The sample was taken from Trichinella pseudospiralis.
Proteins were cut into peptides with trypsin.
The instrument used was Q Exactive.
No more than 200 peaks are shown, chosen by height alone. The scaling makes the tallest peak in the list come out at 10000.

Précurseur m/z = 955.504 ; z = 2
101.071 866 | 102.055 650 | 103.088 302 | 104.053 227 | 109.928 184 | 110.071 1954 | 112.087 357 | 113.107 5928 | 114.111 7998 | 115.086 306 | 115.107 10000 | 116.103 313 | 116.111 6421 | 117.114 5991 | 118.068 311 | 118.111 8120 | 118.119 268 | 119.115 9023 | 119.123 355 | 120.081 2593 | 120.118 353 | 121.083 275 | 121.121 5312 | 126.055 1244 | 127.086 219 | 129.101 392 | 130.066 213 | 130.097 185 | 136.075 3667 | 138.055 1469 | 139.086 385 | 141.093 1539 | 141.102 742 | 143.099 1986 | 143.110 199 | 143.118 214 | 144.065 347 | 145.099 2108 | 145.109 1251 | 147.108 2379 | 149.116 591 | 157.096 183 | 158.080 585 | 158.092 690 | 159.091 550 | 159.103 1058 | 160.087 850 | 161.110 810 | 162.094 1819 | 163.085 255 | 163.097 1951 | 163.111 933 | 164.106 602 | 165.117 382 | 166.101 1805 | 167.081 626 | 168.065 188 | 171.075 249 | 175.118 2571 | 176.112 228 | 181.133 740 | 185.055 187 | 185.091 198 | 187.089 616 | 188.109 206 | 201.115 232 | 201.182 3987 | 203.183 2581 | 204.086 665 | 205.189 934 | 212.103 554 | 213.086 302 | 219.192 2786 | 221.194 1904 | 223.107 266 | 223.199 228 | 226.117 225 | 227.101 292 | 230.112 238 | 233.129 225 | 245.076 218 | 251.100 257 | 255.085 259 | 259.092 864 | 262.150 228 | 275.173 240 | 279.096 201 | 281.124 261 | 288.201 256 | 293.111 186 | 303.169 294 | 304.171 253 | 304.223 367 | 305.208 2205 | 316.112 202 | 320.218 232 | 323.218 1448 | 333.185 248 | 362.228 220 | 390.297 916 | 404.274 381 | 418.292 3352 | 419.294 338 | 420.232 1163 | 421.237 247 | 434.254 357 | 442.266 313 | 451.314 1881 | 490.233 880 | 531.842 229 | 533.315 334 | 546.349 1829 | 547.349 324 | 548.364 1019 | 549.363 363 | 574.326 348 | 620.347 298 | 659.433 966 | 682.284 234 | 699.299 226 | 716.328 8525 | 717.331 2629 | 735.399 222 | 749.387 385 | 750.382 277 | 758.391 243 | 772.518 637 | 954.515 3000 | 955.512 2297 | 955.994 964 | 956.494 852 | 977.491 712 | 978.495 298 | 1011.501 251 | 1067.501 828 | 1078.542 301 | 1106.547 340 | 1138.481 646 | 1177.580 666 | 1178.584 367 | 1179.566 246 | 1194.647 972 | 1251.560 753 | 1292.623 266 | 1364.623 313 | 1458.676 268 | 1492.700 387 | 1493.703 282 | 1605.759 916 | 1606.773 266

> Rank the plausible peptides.
1. (itraq8)-IQLLGSYDPENNSR | 90%

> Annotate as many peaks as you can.
ion	m/z
y1	175.118
y2	262.150
y4	490.233
y6	716.328
y10	1138.481
y11	1251.560
y12	1364.623
y13	1492.700
b1	418.292
b2	546.349
b3	659.433
b4	772.518
b8	1194.647
y1-NH3	158.092
y6-NH3	699.299
a1	390.297
imm. Q	101.071
imm. E	102.055
imm. R-NH3	112.087
imm. Y	136.075
intact tag	305.208
tag reporter	113.107
tag reporter	114.111
tag reporter	115.107
tag reporter	116.103
tag reporter	116.111
tag reporter	117.114
tag reporter	118.111
tag reporter	118.119
tag reporter	119.115
tag reporter	120.118
tag reporter	121.121
b1 M+1	419.294
b2 M+1	547.349
y6 M+1	717.331
y13 M+1	1493.703

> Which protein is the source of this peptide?
Protein VPRBP (VPRBP, A0A0V1EFZ7), residues 125 to 138.